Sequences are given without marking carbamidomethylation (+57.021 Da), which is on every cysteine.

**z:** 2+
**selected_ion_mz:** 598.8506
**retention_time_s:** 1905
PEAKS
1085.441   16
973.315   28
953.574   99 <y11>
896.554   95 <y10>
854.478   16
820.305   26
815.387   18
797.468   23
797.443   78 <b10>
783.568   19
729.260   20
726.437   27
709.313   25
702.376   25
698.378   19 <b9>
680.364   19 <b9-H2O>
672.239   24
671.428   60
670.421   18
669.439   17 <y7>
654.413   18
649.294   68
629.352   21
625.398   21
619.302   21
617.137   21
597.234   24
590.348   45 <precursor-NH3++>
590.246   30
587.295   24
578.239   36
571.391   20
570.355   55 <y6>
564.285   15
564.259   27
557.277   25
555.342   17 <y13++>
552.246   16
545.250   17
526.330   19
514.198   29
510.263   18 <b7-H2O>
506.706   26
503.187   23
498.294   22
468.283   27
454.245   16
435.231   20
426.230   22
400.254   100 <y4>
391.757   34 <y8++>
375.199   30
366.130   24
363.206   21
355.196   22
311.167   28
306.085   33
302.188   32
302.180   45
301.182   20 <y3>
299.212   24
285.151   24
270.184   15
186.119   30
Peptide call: SGVGGGIVAVVPGK (prob. 99%)
Elemental formula: C53H93N15O16
Theoretical neutral mass: 1195.6925 Da
From protein: Glutaminase (glsA, B8GYE8)
Position in protein: 258-271
Neutral mass: 1195.687 Da

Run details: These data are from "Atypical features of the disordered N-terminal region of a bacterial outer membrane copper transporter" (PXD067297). The origin of the sample is Caulobacter vibrioides NA1000. Experimental condition: strain: NA1000; medium: PYE. Proteins were subjected to digestion with trypsin. The mass spectrometer was timsTOF Pro.